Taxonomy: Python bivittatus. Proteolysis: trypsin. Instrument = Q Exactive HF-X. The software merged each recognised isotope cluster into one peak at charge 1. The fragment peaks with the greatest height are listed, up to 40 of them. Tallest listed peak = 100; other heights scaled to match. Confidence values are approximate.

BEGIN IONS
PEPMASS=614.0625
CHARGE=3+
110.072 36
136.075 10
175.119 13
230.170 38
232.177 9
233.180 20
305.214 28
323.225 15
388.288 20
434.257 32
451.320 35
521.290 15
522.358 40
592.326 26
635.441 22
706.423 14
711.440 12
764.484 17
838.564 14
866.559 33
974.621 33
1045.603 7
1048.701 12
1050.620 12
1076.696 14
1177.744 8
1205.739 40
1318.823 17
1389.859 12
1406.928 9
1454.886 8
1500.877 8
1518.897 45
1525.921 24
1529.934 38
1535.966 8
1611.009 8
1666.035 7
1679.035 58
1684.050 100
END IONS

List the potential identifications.
[TMTpro]-EK[TMTpro]PIEIAK[TMTpro]
Estimated confidence: 0.99
Not ruled out: none

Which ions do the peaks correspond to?
- 451.320: y1
- 522.358: y2
- 635.441: y3
- 764.484: y4
- 974.621: y6
- 1406.928: y7
- 434.257: b1
- 866.559: b2
- 1076.696: b4
- 1205.739: b5
- 1318.823: b6
- 1389.859: b7
- 838.564: a2
- 1048.701: a4
- 1177.744: a5
- 305.214: whole tag